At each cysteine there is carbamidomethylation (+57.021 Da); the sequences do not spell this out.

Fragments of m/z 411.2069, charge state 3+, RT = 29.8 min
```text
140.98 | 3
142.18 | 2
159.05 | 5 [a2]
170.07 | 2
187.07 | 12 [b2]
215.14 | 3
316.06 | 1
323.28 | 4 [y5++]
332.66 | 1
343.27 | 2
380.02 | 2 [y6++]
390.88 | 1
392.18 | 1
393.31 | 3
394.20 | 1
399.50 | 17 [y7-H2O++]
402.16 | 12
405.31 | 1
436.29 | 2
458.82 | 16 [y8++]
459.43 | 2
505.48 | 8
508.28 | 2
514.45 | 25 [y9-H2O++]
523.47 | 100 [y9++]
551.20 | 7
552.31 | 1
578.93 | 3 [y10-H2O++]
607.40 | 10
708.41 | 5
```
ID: GEETGLHVFSR - confident, 99%
Modified residues: none; Formula: C53H82N16O18; Calculated monoisotopic mass: 1230.5993 Da; Precursor error: -0.3 ppm; Share of listed intensity explained: 73%; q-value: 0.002; Observed mass: 1230.599 Da

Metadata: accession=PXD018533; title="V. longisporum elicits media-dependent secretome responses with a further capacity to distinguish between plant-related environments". The biological material was derived from Verticillium longisporum. The study compares the secreted proteins (exoproteome) of the vascular plant pathogen Verticillium longisporum grown in different media, including non-plant media, pectin-rich simulated xylem medium and xylem sap extracted from Brassica napus. Pre-grown mycelium was shifted into each medium for four days, and supernatant proteins were analysed by gel-based label-free LC-MS/MS. Recorded for this sample: strain: Vl43; material: culture supernatant (exoproteome); medium: simulated xylem medium; time: 4 days in test medium after 4 days pre-culture. Cleaved with trypsin. MS2 spectra: CID, acquired on LTQ Orbitrap Velos. Fragment m/z values are accurate only to about 0.5.